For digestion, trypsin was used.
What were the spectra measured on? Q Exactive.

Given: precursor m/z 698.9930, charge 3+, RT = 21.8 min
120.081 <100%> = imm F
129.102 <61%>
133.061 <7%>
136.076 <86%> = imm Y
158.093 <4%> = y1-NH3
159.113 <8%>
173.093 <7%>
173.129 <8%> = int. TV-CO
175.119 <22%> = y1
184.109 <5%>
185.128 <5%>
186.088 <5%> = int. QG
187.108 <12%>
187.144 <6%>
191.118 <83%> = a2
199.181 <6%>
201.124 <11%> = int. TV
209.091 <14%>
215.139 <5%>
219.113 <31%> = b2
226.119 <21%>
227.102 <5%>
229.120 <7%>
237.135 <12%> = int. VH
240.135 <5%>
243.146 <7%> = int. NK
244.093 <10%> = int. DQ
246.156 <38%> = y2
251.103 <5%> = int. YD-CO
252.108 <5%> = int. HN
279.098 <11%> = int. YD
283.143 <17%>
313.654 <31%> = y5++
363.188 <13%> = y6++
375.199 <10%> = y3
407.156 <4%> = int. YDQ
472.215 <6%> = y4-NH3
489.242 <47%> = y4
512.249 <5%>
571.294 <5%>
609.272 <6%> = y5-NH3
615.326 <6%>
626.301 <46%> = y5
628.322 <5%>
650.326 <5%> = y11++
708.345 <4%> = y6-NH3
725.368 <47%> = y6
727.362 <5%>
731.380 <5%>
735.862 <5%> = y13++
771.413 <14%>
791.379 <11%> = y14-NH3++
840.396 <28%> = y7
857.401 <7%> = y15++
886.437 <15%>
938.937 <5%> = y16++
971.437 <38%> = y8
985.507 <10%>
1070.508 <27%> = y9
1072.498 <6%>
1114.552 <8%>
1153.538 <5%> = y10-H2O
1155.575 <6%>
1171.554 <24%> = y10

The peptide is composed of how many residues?
Its length is 18 residues.

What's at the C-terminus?
Arginine [R].

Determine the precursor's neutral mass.
2093.957 Da, which is the difference m/z − 1.00728 multiplied by 3.

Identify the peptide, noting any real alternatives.
- AFYDQGNKTVMDVHNEAR [very high]